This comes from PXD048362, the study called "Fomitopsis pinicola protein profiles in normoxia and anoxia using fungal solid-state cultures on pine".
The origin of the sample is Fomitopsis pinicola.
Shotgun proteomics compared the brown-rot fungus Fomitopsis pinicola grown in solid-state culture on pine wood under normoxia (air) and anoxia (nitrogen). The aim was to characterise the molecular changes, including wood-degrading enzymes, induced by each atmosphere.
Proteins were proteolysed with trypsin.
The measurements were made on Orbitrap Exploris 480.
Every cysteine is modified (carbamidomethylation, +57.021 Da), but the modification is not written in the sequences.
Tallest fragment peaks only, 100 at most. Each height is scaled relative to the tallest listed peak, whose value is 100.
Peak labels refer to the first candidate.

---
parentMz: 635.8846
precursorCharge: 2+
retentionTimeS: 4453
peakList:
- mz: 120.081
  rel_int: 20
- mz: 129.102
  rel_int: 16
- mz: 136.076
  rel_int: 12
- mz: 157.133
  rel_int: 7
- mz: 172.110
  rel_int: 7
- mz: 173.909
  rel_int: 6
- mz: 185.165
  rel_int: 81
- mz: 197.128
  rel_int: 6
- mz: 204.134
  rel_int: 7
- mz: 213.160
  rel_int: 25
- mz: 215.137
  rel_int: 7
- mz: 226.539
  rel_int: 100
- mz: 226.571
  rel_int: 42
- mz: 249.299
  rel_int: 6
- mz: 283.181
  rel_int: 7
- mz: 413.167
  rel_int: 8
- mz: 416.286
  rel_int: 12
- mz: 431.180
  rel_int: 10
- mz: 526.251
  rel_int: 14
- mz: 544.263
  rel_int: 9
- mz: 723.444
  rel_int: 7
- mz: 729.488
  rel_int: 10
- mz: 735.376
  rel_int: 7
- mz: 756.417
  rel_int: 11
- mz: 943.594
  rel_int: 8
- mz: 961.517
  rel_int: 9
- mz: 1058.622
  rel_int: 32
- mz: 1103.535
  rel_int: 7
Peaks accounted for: a2 185.165, y10 1058.622, b2 213.160, y1-H2O 129.102, y4 416.286, b7 756.417, y7 729.488, internal-DDVT 431.180, y9 943.594, y2 204.134
Possible sequences:
* VIDDVTIVLVGK (0.99)
Formula: C58H103N13O18
Precursor mass error: +0.2 ppm
Bond coverage: 6 of 11
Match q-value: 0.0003
Neutral mass: 1269.755 Da